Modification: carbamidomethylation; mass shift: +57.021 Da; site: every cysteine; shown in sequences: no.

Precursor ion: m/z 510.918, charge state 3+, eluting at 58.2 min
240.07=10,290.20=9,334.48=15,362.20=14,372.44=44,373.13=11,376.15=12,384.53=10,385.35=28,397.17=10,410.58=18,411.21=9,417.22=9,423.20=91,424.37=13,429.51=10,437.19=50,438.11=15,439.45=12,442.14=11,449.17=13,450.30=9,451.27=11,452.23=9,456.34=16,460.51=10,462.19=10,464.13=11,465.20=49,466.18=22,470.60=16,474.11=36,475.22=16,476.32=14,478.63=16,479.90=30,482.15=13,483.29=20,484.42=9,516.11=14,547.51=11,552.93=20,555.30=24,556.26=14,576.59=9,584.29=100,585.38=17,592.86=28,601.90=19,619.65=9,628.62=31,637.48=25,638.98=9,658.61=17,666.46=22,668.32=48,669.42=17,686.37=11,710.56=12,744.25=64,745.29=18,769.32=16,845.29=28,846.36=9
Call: EKAPFLTCFFDR - high, 99%
Modifications: only the fixed ones
Chemical formula: C71H103N17O19S
Calculated monoisotopic mass: 1529.7337 Da
Protein: MEX67-like NTF2-like domain-containing protein (TCDM_04475, V5BQG4)
Protein positions: 410-421
Organism: Trypanosoma cruzi
Residues the ladder does not order: E1-K2, P4-F5, D11-R12
Fragment ions: 240.07: b2-H2O; 290.20: y2; 423.20: y6²⁺; 437.19: y3; 438.11: y3+i; 465.20: b8-H2O²⁺; 474.11: b8²⁺; 479.90: y7²⁺; 555.30: b5-H2O; 584.29: y4; 585.38: y4+i; 601.90: y9²⁺; 637.48: y10²⁺; 686.37: b6; 744.25: y5; 745.29: y5+i; 845.29: y6; 846.36: y6+i

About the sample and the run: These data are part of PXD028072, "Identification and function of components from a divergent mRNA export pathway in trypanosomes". This sample is of Trypanosoma cruzi Dm28c origin. Protease for the digest: trypsin. The mass spectrometer was LTQ Orbitrap XL ETD. Fragment masses are of low resolution, good to about 0.5 m/z.